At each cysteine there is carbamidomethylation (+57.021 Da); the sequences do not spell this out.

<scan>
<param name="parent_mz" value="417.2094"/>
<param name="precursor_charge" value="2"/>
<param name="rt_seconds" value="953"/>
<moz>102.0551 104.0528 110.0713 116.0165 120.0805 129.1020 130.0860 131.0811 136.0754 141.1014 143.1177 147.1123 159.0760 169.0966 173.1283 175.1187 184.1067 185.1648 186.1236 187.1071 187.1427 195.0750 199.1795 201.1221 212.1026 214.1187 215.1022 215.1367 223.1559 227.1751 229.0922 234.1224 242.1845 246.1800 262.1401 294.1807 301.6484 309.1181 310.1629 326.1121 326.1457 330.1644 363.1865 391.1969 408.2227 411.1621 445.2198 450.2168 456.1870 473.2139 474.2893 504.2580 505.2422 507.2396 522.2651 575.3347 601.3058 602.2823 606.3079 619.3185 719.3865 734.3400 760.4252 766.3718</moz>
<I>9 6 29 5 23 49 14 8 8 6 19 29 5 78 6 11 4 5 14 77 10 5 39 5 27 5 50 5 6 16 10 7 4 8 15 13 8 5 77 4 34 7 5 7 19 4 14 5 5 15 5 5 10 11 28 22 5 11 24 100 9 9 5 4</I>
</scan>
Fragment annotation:
mz,ion
120.0805,imm F
129.1020,y1-H2O
130.0860,y1-NH3
147.1123,y1
184.1067,int. PN-CO
187.1071,a2
212.1026,int. PN
215.1022,b2
229.0922,int. NN
294.1807,y2
301.6484,y5-NH3++
310.1629,y5++
326.1457,int. PNN
391.1969,y3-NH3
408.2227,y3
473.2139,int. PNNF
504.2580,y4-H2O
505.2422,y4-NH3
522.2651,y4
619.3185,y5
734.3400,y6
First choice: VDPNNFK (0.99)
Modifications: none
Theoretical neutral mass: 832.4079 Da
Matched intensity: 56%
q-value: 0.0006
Protein: Hemoglobin subunit alpha-4 (HBA4, C0H789)
Protein positions: 95-101
Species: Salmo salar
Precursor neutral mass: 832.404 Da
Residues whose order the peaks leave open: none

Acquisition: The sample analysed here came from Salmo salar. Recorded for this sample: material: blood serum. Enzyme: trypsin. The measurements used Q Exactive as the mass spectrometer and HCD for fragmentation.